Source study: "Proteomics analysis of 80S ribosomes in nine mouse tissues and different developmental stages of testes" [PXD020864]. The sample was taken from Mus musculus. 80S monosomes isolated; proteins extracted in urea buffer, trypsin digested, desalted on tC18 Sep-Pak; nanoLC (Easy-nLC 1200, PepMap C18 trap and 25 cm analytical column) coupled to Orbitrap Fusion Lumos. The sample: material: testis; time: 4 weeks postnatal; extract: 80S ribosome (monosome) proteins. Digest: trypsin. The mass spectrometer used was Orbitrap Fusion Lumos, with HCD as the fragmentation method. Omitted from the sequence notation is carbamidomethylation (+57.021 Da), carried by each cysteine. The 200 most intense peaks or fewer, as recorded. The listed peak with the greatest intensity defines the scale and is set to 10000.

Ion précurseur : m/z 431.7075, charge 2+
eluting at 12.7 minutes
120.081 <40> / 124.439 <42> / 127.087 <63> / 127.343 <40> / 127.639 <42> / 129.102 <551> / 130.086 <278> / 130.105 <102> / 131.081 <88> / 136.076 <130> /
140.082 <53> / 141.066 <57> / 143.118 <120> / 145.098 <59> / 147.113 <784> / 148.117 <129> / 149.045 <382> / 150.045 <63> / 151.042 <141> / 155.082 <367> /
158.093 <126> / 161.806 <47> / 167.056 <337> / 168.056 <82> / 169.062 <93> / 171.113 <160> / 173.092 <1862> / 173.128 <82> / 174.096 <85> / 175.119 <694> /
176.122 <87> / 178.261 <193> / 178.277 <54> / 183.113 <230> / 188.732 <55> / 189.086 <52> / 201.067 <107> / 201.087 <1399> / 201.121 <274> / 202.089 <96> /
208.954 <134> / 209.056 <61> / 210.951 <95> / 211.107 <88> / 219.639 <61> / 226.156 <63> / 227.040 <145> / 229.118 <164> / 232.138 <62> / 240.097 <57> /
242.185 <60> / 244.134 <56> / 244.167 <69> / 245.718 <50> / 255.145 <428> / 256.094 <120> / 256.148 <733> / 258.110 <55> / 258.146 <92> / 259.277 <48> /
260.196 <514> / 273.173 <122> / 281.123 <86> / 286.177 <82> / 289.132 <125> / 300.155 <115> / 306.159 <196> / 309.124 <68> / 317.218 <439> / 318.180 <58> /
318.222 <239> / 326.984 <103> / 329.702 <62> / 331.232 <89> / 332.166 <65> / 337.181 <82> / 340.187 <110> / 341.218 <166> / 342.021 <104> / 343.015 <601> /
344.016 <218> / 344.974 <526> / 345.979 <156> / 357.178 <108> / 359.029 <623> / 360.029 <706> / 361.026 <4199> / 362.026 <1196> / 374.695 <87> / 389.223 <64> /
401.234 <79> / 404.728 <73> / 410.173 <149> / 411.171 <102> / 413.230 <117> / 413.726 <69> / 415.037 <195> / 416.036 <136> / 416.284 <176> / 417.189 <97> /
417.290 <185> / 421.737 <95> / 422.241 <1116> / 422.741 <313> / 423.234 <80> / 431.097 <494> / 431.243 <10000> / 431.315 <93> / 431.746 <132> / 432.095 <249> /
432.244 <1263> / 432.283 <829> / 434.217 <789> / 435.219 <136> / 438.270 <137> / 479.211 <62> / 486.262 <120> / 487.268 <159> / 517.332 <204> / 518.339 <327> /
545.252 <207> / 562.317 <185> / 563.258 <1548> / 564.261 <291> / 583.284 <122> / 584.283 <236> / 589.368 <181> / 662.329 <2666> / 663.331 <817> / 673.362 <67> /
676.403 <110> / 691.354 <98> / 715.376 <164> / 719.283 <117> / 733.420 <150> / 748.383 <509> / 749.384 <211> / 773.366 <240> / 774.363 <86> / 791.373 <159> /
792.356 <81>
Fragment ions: y1-NH3 at 158.093, a2 at 173.092, a2 M+1 at 174.096, y1 at 175.119, y1 M+1 at 176.122, b2 at 201.087, b2 M+1 at 202.089, y2-NH3 at 289.132, b3 at 300.155, y2 at 306.159, int VEQ at 357.178, y3-NH3 at 417.189, y3 at 434.217, y3 M+1 at 435.219, y4-H2O at 545.252, y4 at 563.258, y4 M+1 at 564.261, y5 at 662.329, y5 M+1 at 663.331, y6-H2O at 773.366, y6-H2O M+1 at 774.363, y6 at 791.373
Proposed sequence: AEVEQMR - 0.99
Mods: none | Formula: C34H59N11O13S | Calculated monoisotopic mass: 861.4015 Da | Precursor error: -1.2 ppm | Backbone bonds with an ion: 6 of 6 | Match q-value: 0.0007 | Taxon: Mus musculus | Measured neutral mass: 861.400 Da